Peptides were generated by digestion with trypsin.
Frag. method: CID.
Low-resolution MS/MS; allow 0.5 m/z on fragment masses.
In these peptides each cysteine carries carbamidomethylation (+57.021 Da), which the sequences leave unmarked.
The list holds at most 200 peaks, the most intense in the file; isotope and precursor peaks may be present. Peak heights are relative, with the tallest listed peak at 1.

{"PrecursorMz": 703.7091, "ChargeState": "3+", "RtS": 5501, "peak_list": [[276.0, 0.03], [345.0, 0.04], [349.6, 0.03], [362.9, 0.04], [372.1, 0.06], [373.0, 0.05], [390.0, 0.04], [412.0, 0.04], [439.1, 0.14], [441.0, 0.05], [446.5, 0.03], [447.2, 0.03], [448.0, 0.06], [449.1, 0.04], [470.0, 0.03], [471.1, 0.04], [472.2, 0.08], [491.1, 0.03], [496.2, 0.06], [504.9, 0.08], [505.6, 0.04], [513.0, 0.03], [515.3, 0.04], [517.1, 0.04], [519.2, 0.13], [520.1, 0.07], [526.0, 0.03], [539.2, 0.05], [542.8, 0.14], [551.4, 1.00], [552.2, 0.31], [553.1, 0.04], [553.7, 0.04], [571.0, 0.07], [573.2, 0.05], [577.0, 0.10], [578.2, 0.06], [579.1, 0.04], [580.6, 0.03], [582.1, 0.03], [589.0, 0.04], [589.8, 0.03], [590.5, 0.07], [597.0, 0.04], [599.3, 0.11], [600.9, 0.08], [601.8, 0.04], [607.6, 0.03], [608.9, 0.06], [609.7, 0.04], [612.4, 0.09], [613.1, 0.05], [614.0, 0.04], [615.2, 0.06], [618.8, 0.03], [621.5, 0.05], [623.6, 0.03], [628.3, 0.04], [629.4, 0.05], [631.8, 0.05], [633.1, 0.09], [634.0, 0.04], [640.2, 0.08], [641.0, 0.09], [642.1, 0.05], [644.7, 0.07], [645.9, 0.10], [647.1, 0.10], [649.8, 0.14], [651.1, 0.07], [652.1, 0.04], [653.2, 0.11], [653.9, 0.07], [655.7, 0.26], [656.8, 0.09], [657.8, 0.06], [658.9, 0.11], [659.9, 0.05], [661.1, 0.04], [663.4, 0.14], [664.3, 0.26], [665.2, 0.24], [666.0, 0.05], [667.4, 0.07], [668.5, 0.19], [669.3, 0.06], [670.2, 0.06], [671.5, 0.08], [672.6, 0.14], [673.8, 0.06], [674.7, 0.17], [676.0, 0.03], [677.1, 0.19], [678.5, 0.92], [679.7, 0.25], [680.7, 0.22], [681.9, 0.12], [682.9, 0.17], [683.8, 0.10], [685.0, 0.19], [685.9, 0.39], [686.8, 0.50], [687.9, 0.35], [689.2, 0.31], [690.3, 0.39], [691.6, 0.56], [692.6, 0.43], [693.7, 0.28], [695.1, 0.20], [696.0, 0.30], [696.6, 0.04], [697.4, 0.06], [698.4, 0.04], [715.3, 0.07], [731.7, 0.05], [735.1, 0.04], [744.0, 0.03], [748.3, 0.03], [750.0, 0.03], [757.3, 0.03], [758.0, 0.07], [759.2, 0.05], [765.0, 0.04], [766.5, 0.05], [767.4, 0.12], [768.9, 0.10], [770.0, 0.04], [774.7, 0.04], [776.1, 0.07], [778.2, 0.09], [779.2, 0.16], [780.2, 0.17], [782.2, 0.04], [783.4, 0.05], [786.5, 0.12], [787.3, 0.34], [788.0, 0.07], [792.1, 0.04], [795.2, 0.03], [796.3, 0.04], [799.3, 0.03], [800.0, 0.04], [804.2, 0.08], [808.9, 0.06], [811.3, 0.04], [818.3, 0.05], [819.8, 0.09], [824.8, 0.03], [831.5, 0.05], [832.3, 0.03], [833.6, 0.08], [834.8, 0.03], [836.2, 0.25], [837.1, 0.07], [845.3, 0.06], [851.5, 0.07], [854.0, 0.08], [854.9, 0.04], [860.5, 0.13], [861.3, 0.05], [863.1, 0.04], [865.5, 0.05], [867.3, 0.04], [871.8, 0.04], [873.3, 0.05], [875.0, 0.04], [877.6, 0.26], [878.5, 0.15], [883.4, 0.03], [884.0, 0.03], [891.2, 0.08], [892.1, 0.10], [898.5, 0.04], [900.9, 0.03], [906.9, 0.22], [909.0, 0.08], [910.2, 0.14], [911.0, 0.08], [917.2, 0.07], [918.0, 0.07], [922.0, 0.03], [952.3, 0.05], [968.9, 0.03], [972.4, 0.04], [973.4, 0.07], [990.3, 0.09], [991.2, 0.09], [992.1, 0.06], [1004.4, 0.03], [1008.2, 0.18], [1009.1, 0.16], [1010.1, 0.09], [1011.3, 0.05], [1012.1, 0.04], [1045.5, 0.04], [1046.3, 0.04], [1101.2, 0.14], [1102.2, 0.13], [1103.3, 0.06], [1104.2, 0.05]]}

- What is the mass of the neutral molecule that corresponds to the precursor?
  2108.105 Da, which is the difference m/z − 1.00728 multiplied by 3.

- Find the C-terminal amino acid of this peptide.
  Lysine, i.e. K.

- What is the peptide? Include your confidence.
  EFLFGSLDVPLSNLETSLK
How sure: high, 99%

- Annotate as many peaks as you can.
  y6: 690.3
y10++: 551.4
y15++: 787.3
y16++: 860.5
b9++: 504.9
b4-H2O: 519.2
b6-H2O: 663.4
y11++ or b11-H2O++: 600.9

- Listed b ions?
  b9.